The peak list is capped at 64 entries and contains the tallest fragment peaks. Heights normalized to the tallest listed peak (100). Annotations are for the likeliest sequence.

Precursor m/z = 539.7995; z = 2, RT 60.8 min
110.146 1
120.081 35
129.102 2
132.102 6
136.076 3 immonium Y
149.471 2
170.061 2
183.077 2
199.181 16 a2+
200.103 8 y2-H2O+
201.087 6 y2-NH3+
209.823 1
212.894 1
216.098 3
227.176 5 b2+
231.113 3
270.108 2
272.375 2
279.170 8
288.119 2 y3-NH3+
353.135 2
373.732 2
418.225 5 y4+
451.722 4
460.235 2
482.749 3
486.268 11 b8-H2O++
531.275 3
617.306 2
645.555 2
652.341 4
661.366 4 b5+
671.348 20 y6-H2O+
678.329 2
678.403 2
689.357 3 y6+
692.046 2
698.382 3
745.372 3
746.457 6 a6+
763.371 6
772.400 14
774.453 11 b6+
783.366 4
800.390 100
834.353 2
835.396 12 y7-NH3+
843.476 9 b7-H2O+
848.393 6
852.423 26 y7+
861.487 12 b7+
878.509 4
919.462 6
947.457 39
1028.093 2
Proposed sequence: LLYRDLSQA (prob. 99%)
Modifications: none
Monoisotopic mass: 1077.5819 Da
Mass error: +2.4 ppm
Intensity explained: 36%
Cleavages seen: 5 of 8
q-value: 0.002
Protein's organism: Homo sapiens
Neutral mass: 1077.584 Da

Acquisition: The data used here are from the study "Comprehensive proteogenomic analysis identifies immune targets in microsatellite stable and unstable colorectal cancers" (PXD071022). The sample was sourced from Homo sapiens. Conditions of this sample: material: primary tumor tissue (colon); clinical group: colorectal adenocarcinoma; extract: HLA class I peptides (W6/32 immunoprecipitation). The analysis was done without digesting the sample with a protease. Run on Orbitrap Ascend.